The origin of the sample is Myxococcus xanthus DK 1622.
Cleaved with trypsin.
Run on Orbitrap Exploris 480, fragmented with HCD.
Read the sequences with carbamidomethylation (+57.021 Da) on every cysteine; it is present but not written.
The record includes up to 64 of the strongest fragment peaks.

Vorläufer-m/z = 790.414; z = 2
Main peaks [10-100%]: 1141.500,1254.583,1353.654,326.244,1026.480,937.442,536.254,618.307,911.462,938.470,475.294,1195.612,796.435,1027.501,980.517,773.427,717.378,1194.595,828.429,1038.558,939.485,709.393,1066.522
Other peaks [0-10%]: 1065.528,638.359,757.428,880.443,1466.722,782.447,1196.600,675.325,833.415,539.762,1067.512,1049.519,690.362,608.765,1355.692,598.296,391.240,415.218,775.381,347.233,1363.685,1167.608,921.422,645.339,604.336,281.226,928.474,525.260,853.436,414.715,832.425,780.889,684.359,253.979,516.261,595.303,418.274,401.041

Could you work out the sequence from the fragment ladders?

Precursor m/z 790.414 at 2+ works out to 1578.813 Da neutral mass.

With water plus a proton (19.018) as the starting point, the y ladder from the C-terminus reads:
y? 347.233: +328.215 = a stretch that the mass alone does not identify
y? 418.274: +71.041 = A
y? 475.294: +57.020 = G
y? 638.359: +163.065 = Y
y? 709.393: +71.034 = A
y? 796.435: +87.042 = S
y? 911.462: +115.027 = D
y? 1026.480: +115.018 = D
y? 1141.500: +115.020 = D
y? 1254.583: +113.083 = L/I
y? 1353.654: +99.071 = V
y? 1466.722: +113.068 = L/I
Last y ion to MH+: 113.10 = L/I

Together the steps give LLVLDDDSAYGA[328.215 Da], with each open stretch written as its mass. I and L are not distinguished.

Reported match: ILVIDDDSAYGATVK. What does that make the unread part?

TVK weighs 328.211, for the gap of 328.215.
The whole peptide comes to 1578.814 Da, against 1578.813 measured.

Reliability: 99%
Interpreted peaks: 1141.500 = y11; 1254.583 = y12; 1353.654 = y13; 326.244 = b3; 1026.480 = y10; 911.462 = y9; 475.294 = y5; 796.435 = y8; 709.393 = y7; 638.359 = y6; 1466.722 = y14; 347.233 = y3; 853.436 = b8-H2O; 418.274 = y4